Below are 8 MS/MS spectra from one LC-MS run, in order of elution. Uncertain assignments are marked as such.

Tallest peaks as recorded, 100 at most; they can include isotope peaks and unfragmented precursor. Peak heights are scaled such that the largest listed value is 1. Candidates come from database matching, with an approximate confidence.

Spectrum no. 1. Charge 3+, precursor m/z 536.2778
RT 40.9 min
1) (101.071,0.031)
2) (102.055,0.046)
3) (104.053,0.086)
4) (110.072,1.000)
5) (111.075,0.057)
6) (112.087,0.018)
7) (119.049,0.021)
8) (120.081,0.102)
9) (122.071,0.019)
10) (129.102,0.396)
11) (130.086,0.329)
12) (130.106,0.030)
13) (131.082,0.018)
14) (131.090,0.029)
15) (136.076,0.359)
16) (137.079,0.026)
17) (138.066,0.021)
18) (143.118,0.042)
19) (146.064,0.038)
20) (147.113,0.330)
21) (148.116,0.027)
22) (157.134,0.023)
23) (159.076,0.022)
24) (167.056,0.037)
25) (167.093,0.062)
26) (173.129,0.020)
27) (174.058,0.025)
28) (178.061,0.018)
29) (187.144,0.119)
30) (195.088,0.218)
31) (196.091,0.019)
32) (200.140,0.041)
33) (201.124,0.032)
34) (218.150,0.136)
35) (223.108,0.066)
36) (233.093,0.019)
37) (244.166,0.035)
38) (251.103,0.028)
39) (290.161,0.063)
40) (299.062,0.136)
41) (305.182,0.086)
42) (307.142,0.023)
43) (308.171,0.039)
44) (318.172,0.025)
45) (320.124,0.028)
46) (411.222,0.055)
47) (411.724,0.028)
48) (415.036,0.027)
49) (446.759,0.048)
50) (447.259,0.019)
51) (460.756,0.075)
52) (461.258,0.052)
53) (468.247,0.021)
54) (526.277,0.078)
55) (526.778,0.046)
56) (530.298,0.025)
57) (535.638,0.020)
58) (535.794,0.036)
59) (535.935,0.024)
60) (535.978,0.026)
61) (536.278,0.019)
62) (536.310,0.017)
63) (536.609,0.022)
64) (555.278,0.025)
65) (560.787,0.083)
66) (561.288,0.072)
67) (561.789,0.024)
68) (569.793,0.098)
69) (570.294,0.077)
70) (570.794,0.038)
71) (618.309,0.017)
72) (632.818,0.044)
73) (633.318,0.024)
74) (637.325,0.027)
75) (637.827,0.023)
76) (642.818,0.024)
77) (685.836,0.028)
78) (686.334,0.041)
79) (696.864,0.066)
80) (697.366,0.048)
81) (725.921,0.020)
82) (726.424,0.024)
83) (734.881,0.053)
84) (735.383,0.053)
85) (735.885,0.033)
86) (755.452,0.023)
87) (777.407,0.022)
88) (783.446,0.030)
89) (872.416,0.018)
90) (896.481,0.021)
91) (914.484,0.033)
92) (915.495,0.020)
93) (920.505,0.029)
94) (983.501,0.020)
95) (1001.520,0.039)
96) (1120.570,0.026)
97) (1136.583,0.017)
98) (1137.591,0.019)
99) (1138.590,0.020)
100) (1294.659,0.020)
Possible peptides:
#1 HGLGNRVSVMSYSAK picked at isotope +1 99%
Theoretical neutral mass: 1604.8093 Da | Bond coverage: 12 of 14
Explained peaks: 104.053 imm. M; 110.072 imm. H; 111.075 imm. H 13C; 112.087 imm. R-17; 129.102 y1-18; 130.086 y1-17; 130.106 y1-18 13C; 131.082 internal SA-28; 131.090 y1-17 13C; 136.076 imm. Y; 137.079 imm. Y 13C; 147.113 y1; 148.116 y1 13C; 159.076 internal SA; 167.093 a2; 195.088 b2; 196.091 b2 13C; 200.140 y2-18; 201.124 y2-17; 218.150 y2; 223.108 internal SY-28; 233.093 internal SY-18; 251.103 internal SY; 290.161 b3-18; 305.182 y3; 308.171 b3; 318.172 b6^2; 411.222 b8^2; 411.724 b8^2 13C; 460.756 b9^2; 461.258 b9^2 13C; 468.247 y4; 526.277 b10^2; 526.778 b10^2 13C; 555.278 y5; 560.787 b11-18^2; 561.288 b11-18^2 13C; 561.789 b11-18^2 13C2; 569.793 b11^2; 570.294 b11^2 13C; 570.794 b11^2 13C2; 618.309 b6-17; 685.836 b13-18^2; 686.334 b13-17^2; 734.881 y14^2; 735.383 y14^2 13C; 735.885 y14^2 13C2; 872.416 y8; 920.505 b9; 1120.570 b11-18

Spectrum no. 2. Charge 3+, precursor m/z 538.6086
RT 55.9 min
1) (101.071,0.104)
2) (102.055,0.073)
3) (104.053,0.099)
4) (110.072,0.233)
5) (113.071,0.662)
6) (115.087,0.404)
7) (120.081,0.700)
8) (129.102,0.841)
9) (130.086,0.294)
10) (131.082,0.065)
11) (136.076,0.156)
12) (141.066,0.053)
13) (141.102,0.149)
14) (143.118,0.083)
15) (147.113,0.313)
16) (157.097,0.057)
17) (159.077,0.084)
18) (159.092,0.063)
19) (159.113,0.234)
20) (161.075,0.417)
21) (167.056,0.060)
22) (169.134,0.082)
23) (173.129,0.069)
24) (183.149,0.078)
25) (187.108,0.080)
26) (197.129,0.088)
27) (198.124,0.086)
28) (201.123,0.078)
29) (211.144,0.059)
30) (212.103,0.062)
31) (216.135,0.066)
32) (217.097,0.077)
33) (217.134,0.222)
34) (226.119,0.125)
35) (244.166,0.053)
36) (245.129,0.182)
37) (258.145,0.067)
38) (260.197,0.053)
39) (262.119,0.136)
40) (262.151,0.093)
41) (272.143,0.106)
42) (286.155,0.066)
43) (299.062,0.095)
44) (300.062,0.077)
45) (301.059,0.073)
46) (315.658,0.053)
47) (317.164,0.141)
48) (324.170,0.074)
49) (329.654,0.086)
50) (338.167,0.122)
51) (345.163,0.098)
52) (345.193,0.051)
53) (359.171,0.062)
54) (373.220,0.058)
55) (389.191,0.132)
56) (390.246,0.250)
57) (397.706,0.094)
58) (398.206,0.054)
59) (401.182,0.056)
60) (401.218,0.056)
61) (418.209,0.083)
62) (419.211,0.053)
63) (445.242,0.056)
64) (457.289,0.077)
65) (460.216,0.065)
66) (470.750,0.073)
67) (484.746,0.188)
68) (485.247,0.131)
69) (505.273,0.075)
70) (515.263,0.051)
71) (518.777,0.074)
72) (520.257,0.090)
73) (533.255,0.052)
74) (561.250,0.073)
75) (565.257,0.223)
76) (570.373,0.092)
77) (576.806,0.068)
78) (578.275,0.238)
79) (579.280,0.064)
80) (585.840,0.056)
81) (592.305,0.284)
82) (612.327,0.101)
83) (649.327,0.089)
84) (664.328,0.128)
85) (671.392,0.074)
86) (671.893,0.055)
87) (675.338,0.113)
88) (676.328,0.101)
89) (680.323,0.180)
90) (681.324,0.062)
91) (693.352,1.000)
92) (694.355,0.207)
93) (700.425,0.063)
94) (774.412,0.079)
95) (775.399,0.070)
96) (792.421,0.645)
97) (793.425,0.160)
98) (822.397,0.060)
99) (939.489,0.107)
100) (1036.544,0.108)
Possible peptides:
#1 (cam)-MKFNPFVTSDRSK 60%
#2 MK(cam)FNPFVTSDRSK 10%
Same sequence; the site is what is uncertain.
Explained peaks under the best match: 104.053 imm. M; 120.081 imm. F; 129.102 y1-18; 130.086 y1-17; 147.113 y1; 161.075 a1; 173.129 internal VT-28; 201.123 internal VT; 212.103 internal NP; 216.135 y2-18; 217.134 internal PF-28; 245.129 internal PF; 262.119 internal FN; 317.164 b2; 329.654 b5-17^2; 338.167 b5^2; 359.171 internal FNP; 373.220 y3-17; 390.246 y3; 445.242 internal PFVT; 460.216 internal TSDR; 505.273 y4; 518.777 y9^2; 561.250 b4-17; 578.275 b4; 579.280 b4 13C; 592.305 y5; 649.327 y11^2; 676.328 y6-17; 693.352 y6; 694.355 y6 13C; 774.412 y7-18; 775.399 y7-17; 792.421 y7; 793.425 y7 13C; 822.397 b6; 939.489 y8; 1036.544 y9

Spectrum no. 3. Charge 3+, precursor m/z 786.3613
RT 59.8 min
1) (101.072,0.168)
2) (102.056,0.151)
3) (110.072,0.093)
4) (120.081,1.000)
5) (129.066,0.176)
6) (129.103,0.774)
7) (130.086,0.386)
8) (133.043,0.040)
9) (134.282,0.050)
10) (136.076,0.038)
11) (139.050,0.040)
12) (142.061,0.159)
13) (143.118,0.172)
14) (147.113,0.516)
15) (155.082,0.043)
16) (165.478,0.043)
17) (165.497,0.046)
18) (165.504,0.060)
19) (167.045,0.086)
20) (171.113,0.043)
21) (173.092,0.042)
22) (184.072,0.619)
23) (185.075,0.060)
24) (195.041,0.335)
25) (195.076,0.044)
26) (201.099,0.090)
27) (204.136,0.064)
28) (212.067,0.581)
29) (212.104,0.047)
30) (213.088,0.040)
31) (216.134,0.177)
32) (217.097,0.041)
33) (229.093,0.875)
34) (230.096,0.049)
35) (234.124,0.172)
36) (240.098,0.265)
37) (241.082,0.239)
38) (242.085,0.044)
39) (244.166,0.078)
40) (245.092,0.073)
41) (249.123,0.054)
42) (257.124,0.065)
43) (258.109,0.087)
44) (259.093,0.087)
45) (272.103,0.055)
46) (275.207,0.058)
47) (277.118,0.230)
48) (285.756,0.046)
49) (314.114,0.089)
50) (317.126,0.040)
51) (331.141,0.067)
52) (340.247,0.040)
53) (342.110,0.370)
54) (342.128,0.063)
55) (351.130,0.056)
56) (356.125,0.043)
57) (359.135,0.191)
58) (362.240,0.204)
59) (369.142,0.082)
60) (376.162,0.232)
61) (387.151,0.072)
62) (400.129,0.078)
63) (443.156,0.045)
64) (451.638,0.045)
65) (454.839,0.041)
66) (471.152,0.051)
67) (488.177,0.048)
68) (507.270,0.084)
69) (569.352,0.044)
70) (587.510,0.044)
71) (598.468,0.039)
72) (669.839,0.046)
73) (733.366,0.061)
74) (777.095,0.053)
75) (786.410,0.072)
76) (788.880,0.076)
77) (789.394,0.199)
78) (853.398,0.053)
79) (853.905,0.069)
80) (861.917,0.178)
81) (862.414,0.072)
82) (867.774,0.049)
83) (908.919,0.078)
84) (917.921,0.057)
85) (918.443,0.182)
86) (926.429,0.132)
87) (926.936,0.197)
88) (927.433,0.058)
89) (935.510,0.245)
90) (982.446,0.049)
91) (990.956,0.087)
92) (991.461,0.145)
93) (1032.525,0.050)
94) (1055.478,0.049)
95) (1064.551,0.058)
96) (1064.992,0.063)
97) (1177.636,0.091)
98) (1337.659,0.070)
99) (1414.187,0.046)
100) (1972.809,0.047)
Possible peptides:
#1 NNFEEEQQC(cam)LESC(cam)RGISKK picked at isotope +1 99%
Theoretical neutral mass: 2355.0583 Da | Bond coverage: 12 of 18
Explained peaks: 101.072 imm. Q; 102.056 imm. E; 120.081 imm. F; 129.103 y1-18; 130.086 y1-17; 133.043 imm. C(cam); 143.118 internal GI-28; 147.113 y1; 171.113 internal GI; 201.099 a2; 212.067 b2-17; 216.134 internal SK; 229.093 b2; 230.096 b2 13C; 240.098 internal EQ-18; 241.082 internal EE-18; 242.085 internal EE-18 13C; 249.123 internal FE-28; 257.124 internal QQ; 258.109 internal EQ; 259.093 internal EE; 275.207 y2; 277.118 internal FE; 359.135 b3-17; 362.240 y3; 369.142 internal EEQ-18; 376.162 b3; 387.151 internal EEQ; 488.177 b4-17; 733.366 y12^2; 788.880 y13-17^2; 853.398 y14-17^2; 853.905 y14-17^2 13C; 861.917 y14^2; 862.414 y14^2 13C; 917.921 y15-17^2; 926.429 y15^2; 926.936 y15^2 13C; 927.433 y15^2 13C2; 935.510 y8; 982.446 y16-17^2; 990.956 y16^2; 991.461 y16^2 13C; 1064.551 y9; 1177.636 y10; 1337.659 y11

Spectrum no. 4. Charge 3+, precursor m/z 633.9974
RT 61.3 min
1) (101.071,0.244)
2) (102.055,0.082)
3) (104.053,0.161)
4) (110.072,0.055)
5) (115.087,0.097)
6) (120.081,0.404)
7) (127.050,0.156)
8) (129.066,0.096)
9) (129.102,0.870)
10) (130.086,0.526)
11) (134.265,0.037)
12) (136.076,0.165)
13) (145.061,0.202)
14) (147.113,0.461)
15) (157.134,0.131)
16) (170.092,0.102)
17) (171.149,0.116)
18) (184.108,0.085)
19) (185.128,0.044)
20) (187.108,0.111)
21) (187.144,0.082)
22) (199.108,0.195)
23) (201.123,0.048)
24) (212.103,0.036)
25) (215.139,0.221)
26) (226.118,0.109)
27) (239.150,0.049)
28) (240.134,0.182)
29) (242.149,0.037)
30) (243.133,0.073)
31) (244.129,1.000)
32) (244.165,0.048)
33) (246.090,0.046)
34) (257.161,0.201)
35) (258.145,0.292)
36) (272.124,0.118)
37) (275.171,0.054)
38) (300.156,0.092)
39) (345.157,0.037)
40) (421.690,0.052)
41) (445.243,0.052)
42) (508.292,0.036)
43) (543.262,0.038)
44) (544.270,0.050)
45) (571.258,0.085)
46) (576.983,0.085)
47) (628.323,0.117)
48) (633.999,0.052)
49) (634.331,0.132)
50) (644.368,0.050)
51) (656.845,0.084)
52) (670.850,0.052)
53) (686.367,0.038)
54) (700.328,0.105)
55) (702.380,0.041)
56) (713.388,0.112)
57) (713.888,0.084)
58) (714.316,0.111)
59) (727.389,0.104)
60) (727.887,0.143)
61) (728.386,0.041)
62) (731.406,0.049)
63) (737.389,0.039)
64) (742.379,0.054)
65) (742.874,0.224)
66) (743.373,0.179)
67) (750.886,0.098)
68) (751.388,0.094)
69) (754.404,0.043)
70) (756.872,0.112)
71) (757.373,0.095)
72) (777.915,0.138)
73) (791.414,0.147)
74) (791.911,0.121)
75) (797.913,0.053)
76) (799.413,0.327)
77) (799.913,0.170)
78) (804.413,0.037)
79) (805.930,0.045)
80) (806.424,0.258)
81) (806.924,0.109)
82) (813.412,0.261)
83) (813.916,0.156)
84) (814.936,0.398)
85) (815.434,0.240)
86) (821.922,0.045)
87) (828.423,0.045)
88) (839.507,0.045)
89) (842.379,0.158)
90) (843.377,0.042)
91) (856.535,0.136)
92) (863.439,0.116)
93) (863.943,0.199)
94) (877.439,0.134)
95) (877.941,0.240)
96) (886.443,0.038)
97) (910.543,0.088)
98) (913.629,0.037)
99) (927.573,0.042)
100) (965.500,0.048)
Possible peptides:
#1 (cam)-DVGNRDQMAAARGILQK 65%
#2 D(cam)VGNRDQMAAARGILQK 5%
Same sequence; the site is what is uncertain.
Explained peaks under the best match: 101.071 imm. Q; 104.053 imm. M; 129.102 y1-18; 130.086 y1-17; 145.061 a1; 147.113 y1; 242.149 internal LQ; 244.129 a2; 257.161 y2-18; 258.145 y2-17; 272.124 b2; 275.171 y2; 345.157 internal MAAA; 421.690 b7^2; 628.323 prec-17^3; 633.999 prec^3; 700.328 b13^2; 714.316 b6; 756.872 b14^2; 757.373 b14^2 13C; 777.915 y14-17^2; 804.413 b15-18^2; 805.930 y15-18^2; 806.424 y15-17^2; 806.924 y15-17^2 13C; 813.412 b15^2; 813.916 b15^2 13C; 814.936 y15^2; 815.434 y15^2 13C; 839.507 y8-17; 842.379 b7; 843.377 b7 13C; 856.535 y8; 877.439 b16^2; 877.941 b16^2 13C; 910.543 y9-17; 927.573 y9

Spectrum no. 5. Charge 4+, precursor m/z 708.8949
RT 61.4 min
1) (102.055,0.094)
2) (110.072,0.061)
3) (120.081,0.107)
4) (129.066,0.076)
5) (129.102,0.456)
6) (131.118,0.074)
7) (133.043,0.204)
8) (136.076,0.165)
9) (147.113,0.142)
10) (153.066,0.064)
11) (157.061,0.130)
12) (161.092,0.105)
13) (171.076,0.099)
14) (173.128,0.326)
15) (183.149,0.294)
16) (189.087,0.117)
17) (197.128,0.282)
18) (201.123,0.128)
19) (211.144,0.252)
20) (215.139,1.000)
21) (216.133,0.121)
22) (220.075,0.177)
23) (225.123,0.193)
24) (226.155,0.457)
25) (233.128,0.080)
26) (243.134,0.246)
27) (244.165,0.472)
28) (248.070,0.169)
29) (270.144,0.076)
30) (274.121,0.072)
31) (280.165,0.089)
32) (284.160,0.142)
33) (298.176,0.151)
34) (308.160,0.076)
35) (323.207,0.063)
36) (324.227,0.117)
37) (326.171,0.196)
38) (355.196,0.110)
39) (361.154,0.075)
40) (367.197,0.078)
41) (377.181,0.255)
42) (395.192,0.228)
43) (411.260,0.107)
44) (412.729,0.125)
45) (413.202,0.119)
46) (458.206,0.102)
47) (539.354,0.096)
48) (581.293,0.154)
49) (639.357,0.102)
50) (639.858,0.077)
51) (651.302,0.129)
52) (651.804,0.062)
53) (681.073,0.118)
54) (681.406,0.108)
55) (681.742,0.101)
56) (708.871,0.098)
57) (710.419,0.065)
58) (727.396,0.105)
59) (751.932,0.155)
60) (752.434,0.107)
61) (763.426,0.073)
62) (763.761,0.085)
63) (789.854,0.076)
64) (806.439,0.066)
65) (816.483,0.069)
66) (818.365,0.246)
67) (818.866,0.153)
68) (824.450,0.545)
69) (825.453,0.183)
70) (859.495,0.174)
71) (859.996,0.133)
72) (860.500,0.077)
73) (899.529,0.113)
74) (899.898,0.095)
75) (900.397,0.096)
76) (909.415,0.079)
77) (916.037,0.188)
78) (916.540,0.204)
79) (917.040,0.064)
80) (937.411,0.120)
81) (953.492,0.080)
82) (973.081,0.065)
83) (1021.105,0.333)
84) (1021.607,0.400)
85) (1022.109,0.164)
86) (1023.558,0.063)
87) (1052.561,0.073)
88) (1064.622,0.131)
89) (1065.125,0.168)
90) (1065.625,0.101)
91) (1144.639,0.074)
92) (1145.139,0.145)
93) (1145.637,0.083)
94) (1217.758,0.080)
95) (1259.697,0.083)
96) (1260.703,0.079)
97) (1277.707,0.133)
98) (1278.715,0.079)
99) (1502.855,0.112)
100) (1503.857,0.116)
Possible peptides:
#1 ELTSIC(cam)SPIISKPKPKVEPPKEEPK picked at isotope +1 99%
Theoretical neutral mass: 2830.5514 Da | Bond coverage: 14 of 24
Explained peaks: 102.055 a1; 129.102 y1-18; 133.043 imm. C(cam); 147.113 y1; 161.092 internal TS-28; 171.076 internal TS-18; 173.128 internal SI-28; 183.149 internal PI-28; 189.087 internal TS; 201.123 internal SI; 211.144 internal PI; 215.139 a2; 216.133 internal SK; 220.075 internal C(cam)S-28; 225.123 b2-18; 226.155 y2-18; 243.134 b2; 244.165 y2; 248.070 internal C(cam)S; 274.121 internal IC(cam); 280.165 internal SPI-18; 298.176 internal SPI; 323.207 internal PKP; 324.227 internal PII; 326.171 b3-18; 355.196 y3-18; 361.154 internal SIC(cam); 411.260 internal SPII; 412.729 y7^2; 413.202 b4-18; 458.206 internal IC(cam)SP; 539.354 internal PIISK; 581.293 internal PPKEE; 639.357 y11^2; 639.858 y11^2 13C; 681.073 y18^3; 681.406 y18^3 13C; 681.742 y18^3 13C2; 727.396 y6; 751.932 y13^2; 752.434 y13^2 13C; 763.426 y20^3; 763.761 y20^3 13C; 806.439 y7-18; 824.450 y7; 825.453 y7 13C; 859.495 y15^2; 859.996 y15^2 13C; 860.500 y15^2 13C2; 916.037 y16^2; 916.540 y16^2 13C; 917.040 y16^2 13C2; 953.492 y8; 1021.105 y18^2; 1021.607 y18^2 13C; 1022.109 y18^2 13C2; 1052.561 y9; 1064.622 y19^2; 1065.125 y19^2 13C; 1065.625 y19^2 13C2; 1144.639 y20^2; 1145.139 y20^2 13C; 1145.637 y20^2 13C2; 1259.697 y11-18; 1260.703 y11-18 13C; 1277.707 y11; 1278.715 y11 13C; 1502.855 y13; 1503.857 y13 13C

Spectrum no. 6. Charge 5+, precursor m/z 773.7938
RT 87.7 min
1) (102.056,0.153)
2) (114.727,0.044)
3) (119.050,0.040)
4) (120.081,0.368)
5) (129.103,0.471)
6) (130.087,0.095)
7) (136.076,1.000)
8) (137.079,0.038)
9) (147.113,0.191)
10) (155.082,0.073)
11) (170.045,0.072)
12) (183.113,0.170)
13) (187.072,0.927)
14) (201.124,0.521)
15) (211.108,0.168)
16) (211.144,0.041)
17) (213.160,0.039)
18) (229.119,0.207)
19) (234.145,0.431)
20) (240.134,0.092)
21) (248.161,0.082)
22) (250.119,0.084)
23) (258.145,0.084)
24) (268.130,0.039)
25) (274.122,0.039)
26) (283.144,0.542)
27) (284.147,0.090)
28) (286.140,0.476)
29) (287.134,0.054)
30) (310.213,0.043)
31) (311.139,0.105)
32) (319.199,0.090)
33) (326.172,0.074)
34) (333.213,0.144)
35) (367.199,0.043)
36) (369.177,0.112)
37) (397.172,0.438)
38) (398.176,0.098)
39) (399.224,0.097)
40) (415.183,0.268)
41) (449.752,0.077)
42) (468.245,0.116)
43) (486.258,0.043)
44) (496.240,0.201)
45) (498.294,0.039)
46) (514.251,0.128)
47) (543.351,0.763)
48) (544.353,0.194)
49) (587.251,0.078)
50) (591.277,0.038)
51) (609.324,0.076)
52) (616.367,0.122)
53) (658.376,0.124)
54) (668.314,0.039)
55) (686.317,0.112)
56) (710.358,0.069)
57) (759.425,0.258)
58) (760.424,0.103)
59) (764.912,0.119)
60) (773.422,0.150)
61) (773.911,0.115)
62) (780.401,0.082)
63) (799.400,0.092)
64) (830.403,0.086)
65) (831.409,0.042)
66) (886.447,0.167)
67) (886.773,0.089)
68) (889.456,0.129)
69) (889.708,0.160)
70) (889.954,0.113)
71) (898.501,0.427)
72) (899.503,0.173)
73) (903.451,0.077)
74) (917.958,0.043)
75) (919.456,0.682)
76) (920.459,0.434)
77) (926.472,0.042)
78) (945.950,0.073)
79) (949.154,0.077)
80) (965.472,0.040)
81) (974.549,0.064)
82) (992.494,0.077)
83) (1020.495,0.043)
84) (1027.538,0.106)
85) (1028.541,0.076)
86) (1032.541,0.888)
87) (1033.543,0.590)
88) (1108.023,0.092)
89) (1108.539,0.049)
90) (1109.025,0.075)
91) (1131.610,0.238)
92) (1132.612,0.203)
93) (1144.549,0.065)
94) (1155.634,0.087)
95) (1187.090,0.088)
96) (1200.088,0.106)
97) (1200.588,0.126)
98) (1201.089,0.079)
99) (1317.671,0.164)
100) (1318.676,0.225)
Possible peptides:
#1 YFSNRPGPTPGC(cam)QLPRPNC(cam)PVEALKEPANPTVATK picked at isotope +1 90%
Theoretical neutral mass: 3862.9247 Da | Bond coverage: 12 of 34
Explained peaks: 102.056 imm. E; 120.081 imm. F; 129.103 y1-18; 130.087 y1-17; 136.076 imm. Y; 137.079 imm. Y 13C; 147.113 y1; 201.124 y4-17^2; 248.161 y2; 283.144 a2; 284.147 a2 13C; 311.139 b2; 319.199 y3; 326.172 internal PVE; 449.752 y9^2; 616.367 y6; 668.314 b5; 799.400 b21^3; 898.501 y9; 899.503 y9 13C; 919.456 b8; 920.459 b8 13C; 992.494 a9; 1020.495 b9; 1027.538 y10; 1028.541 y10 13C; 1155.634 y11

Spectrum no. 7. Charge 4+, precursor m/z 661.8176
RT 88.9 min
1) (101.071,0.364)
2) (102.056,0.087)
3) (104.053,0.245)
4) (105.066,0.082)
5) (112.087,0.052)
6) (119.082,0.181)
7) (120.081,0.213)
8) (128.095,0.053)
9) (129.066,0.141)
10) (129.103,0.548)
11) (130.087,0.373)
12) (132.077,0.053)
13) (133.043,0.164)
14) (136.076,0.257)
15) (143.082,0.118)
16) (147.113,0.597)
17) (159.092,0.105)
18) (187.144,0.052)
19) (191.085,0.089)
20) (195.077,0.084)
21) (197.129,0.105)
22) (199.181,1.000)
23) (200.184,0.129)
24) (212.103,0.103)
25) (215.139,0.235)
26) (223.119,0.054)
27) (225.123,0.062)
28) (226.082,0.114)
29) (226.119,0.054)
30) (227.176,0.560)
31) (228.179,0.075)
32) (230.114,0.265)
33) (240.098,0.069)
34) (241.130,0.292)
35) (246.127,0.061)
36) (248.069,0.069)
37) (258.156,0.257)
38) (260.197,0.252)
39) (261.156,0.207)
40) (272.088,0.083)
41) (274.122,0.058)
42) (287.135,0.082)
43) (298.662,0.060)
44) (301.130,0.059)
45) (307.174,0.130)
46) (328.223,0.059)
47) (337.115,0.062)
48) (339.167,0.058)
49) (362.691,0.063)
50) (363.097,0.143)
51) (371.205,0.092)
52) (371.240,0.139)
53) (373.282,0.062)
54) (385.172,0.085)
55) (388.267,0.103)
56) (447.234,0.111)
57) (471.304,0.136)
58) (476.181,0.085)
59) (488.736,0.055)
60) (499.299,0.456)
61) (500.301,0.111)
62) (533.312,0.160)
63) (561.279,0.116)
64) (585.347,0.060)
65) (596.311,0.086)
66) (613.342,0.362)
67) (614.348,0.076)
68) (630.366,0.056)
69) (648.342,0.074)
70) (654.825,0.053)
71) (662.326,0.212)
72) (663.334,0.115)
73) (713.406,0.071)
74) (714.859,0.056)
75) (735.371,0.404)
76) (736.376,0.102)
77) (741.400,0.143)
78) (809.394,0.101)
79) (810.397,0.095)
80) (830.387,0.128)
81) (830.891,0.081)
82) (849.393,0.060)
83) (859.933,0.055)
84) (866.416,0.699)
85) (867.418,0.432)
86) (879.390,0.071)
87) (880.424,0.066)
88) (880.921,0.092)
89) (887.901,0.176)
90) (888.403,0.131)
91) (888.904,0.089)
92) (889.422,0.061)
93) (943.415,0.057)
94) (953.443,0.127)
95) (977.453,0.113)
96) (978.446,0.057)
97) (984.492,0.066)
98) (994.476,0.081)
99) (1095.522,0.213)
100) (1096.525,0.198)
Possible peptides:
#1 TRLQNQQN(deam)GQRMYASMSDC(cam)LIK picked at isotope +1 90%
Theoretical neutral mass: 2642.2363 Da | Bond coverage: 15 of 21
Explained peaks: 101.071 imm. Q; 104.053 imm. M; 112.087 imm. R-17; 129.103 y1-18; 130.087 y1-17; 133.043 imm. C(cam); 136.076 imm. Y; 147.113 y1; 187.144 y3^2; 199.181 internal LI-28; 200.184 internal LI-28 13C; 227.176 internal LI; 228.179 internal LI 13C; 241.130 b2-17; 246.127 internal C(cam)L-28; 258.156 b2; 260.197 y2; 274.122 internal C(cam)L; 298.662 b5-17^2; 307.174 b5^2; 362.691 b6-17^2; 363.097 internal SDC(cam); 371.205 b6^2; 371.240 b3; 373.282 y3; 471.304 a4; 476.181 internal SDC(cam)L; 499.299 b4; 500.301 b4 13C; 533.312 y4; 585.347 a5; 596.311 b5-17; 613.342 b5; 614.348 b5 13C; 648.342 y5; 654.825 b11-17^2; 713.406 a6; 735.371 y6; 736.376 y6 13C; 741.400 b6; 830.387 y14^2; 830.891 y14^2 13C; 849.393 y7-17; 866.416 y7; 867.418 y7 13C; 879.390 y15-17^2; 880.424 b15-18^2; 880.921 b15-18^2 13C; 887.901 y15^2; 888.403 y15^2 13C; 888.904 y15^2 13C2; 889.422 b15^2; 943.415 y16-17^2; 953.443 y8; 984.492 b8

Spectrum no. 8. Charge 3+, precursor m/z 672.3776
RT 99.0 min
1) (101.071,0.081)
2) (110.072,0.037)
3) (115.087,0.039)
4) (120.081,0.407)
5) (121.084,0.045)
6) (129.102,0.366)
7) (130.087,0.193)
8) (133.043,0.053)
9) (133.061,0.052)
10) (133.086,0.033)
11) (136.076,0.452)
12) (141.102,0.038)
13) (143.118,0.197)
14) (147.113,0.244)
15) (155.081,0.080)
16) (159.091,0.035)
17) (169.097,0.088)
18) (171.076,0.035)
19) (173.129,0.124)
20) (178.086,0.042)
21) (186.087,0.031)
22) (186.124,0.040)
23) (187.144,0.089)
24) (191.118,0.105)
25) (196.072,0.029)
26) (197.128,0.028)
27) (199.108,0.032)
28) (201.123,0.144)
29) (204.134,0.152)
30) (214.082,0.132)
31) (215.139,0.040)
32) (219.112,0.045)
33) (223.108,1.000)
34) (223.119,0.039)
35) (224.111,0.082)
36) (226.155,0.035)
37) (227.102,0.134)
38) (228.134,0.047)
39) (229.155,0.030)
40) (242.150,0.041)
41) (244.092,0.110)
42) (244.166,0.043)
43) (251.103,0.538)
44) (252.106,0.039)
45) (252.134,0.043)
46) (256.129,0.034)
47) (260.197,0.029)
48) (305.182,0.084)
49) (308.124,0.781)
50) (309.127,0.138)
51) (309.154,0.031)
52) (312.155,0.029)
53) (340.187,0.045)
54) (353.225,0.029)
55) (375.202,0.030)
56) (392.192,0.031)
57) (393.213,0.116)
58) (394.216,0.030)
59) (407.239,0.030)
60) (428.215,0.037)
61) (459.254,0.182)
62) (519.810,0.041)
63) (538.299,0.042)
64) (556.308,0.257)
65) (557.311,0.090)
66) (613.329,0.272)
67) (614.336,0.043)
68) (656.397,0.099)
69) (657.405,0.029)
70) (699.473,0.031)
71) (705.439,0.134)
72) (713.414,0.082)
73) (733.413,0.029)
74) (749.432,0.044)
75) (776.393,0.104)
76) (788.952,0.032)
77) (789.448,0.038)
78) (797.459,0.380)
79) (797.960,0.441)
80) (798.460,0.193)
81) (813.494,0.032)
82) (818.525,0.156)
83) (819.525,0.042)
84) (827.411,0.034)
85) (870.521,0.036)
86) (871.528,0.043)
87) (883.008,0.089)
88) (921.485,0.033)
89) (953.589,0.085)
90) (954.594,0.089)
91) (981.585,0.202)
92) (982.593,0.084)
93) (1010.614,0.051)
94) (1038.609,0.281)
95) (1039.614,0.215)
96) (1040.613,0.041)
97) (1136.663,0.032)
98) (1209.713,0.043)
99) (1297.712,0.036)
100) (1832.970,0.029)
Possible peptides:
#1 SYGIPAPRGLLLYGPPGTGK picked at isotope +1 99%
Theoretical neutral mass: 2013.1047 Da | Bond coverage: 11 of 19
Explained peaks: 129.102 y1-18; 130.087 y1-17; 136.076 imm. Y; 141.102 internal PA-28; 147.113 y1; 155.081 internal GP; 169.097 internal PA; 186.124 y2-18; 204.134 y2; 223.108 a2; 224.111 a2 13C; 251.103 b2; 252.106 b2 13C; 252.134 internal GPP; 256.129 internal PGT; 305.182 y3; 308.124 b3; 309.127 b3 13C; 309.154 internal GPPG; 459.254 y5; 538.299 y6-18; 556.308 y6; 557.311 y6 13C; 613.329 y7; 614.336 y7 13C; 713.414 y14^2; 776.393 y8; 788.952 y16-17^2; 789.448 y16-17^2 13C; 797.459 y16^2; 797.960 y16^2 13C; 798.460 y16^2 13C2

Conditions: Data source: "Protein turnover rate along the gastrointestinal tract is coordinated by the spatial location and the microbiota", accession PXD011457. The sample was obtained from Mus musculus. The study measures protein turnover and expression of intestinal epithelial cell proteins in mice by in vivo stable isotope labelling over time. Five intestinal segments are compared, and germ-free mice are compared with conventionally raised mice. The sample: fraction: SAX fraction pH 11. Cleaved with trypsin. Fragment ions were generated by HCD.